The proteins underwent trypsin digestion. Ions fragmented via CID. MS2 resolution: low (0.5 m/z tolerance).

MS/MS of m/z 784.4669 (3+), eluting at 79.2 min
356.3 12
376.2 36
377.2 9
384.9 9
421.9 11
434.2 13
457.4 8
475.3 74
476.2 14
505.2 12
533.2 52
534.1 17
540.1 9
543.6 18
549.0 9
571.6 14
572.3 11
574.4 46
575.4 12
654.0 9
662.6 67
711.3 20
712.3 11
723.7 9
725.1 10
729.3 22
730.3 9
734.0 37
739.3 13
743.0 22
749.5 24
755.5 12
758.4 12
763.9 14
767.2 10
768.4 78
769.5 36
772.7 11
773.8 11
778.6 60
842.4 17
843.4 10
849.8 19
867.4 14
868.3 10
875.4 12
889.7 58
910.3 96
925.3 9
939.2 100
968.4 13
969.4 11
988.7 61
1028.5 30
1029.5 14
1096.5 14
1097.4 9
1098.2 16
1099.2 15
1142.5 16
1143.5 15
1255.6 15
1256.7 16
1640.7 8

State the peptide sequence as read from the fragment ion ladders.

At charge 3+, a precursor m/z of 784.4669 gives a neutral mass of 2350.379 Da.

y ladder (C-terminus first), start = water + proton (19.018):
y1 376.2: +357.2 = K(+229.16)
y2 475.3: +99.1 = V
y3 574.4: +99.1 = V
y4 711.3: +136.9 = H
y5 768.4: +57.1 = G
y6 867.4: +99.0 = V
y7 968.4: +101.0 = T
y8 1096.5: +128.1 = Q
Going from the last y ion to the whole peptide (MH+): 1254.9 = an unresolved gap

In the b series, reading runs from the N-terminus and begins at a proton (1.007):
b? 533.2: +532.2 = a gap, perhaps F + R, or M(+15.99) + R, after taking off the terminal +229.16
b? 729.3: +196.1 = a gap, perhaps P + V
b? 842.4: +113.1 = L/I
b? 1028.5: +186.1 = a gap, perhaps W, or A + D, or E + G, or S + V
b? 1142.5: +114.0 = perhaps N, or G + G
b? 1255.6: +113.1 = L/I
b? 1640.7: +385.1 = an unresolved gap

From these steps alone: [532.2][196.1]L[186.1][114.0]LQTVGHVVK(+229.16). I and L are not distinguished.

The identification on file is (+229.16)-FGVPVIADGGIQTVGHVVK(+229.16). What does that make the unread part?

The gap of 532.2 is (+229.16)-FGV, calculated 532.321.
The gap of 196.1 is PV, calculated 196.121.
The gap of 186.1 is AD, calculated 186.064.
The gap of 114.0 is GG, calculated 114.043.
Whole peptide: calculated 2350.378 Da, measured 2350.379.

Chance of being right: 99%
Fragment matches:
m/z 376.2: y1
m/z 475.3: y2
m/z 574.4: y3
m/z 711.3: y4
m/z 768.4: y5
m/z 384.9: y5++
m/z 867.4: y6
m/z 968.4: y7
m/z 1096.5: y8
m/z 549.0: y8++
m/z 662.6: y11++
m/z 755.5: y13++
m/z 910.3: y16++
m/z 533.2: b3
m/z 729.3: b5
m/z 842.4: b6
m/z 1028.5: b8
m/z 1142.5: b10
m/z 571.6: b10++
m/z 1255.6: b11
m/z 743.0: b13++
m/z 1640.7: b15
m/z 889.7: b16++
m/z 939.2: b17++
m/z 988.7: b18++
m/z 734.0: b13-H2O++
m/z 505.2: a3
m/z 434.2: y6++ or b2
m/z 778.6: precursor-H2O+++
m/z 377.2: y1 13C
m/z 476.2: y2 13C
m/z 534.1: b3 13C
m/z 575.4: y3 13C
m/z 712.3: y4 13C
m/z 730.3: b5 13C
m/z 769.5: y5 13C
m/z 843.4: b6 13C
m/z 1029.5: b8 13C
m/z 1097.4: y8 13C